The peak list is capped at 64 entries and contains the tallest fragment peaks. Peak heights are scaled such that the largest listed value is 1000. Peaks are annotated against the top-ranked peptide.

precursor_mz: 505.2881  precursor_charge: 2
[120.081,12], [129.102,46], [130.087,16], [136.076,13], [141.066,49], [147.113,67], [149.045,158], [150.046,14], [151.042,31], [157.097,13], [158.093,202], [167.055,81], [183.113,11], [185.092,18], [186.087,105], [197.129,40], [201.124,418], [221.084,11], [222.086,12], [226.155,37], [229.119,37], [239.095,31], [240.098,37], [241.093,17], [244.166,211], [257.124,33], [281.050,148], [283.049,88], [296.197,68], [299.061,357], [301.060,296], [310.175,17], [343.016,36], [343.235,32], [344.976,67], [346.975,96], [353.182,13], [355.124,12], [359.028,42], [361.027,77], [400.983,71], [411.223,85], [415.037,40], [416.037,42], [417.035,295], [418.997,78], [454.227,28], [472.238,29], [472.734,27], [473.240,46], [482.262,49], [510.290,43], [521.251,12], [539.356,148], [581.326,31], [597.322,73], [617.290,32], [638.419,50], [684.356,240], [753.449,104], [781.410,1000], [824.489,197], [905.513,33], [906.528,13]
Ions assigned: [(244.17, "y2"), (158.09, "a2"), (824.49, "y8"), (539.36, "y5"), (186.09, "b2"), (753.45, "y7"), (411.22, "DVPV internal"), (296.20, "VPV internal"), (147.11, "y1"), (638.42, "y6"), (129.10, "y1-H2O"), (240.10, "b3-NH3"), (226.16, "y2-H2O"), (257.12, "b3"), (343.24, "y3"), (130.09, "y1-NH3"), (355.12, "b4-NH3")]
Top candidate: NAADVPVVPK (prob. 0.99)
Modifications: none
Calculated mass: 1008.5604 Da
Precursor mass error: +1.2 ppm
Matched intensity: 25%
Cleavages seen: 7 of 9
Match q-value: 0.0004
Source protein: Zinc finger protein 830 (LOC113500668, A0A7E5WA28)
Residues: 113-122
Taxon: Trichoplusia ni
Measured neutral mass: 1008.562 Da

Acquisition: The study's record names Spodoptera frugiperda and Trichoplusia ni. Recorded for this sample: strain: High Five; material: cells; extract: tryptic peptides, high pH reversed-phase prefractionated; method: MaxQuant Andromeda peak list, HCD FTMS. Proteins were proteolysed with trypsin. Where isotope peaks gave a fragment's charge, it was converted to its singly charged m/z.